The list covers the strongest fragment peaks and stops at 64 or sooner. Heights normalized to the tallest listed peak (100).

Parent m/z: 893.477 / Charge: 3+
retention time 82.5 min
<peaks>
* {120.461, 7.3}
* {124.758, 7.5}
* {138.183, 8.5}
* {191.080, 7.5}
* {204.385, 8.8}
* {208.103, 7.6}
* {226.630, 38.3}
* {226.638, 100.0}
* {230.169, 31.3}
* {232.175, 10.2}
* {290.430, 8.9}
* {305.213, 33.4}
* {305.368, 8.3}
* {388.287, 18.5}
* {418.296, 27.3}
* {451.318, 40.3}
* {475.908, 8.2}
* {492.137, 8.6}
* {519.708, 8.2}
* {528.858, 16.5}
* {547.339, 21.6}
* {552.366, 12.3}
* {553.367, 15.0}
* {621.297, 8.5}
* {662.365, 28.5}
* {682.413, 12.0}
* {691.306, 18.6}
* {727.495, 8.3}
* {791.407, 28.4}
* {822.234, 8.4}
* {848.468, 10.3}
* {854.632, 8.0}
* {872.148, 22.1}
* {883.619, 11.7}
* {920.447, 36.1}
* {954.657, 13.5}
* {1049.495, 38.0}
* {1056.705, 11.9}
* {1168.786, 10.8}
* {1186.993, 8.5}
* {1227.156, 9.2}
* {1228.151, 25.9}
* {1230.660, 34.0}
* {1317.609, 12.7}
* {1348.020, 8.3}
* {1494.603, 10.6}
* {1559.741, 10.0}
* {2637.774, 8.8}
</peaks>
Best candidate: [+304.2071]-LEDEEEM[+15.9949]NAELTAK[+304.2071]K[+304.2071]
Reliability: 0.99
Elemental formula: C96[13C]21H195N21[15N]6O40S
Monoisotopic mass: 2677.4302 Da
Bond coverage: 10 of 14
Peak assignments:
y1 451.318
b6 1049.495
b5 920.447
cleaved tag 305.213
b3 662.365
b4 791.407
b1 418.296
p-64^3 872.148
b2 547.339
y3 954.657
b9-64 1317.609
y2 883.619
y5 1168.786
b11-64 1559.741

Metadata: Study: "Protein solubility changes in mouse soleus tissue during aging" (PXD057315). The sample derives from Mus musculus. The protein sample was treated with trypsin for digestion. MS/MS on Orbitrap Exploris 480, fragmentation by HCD.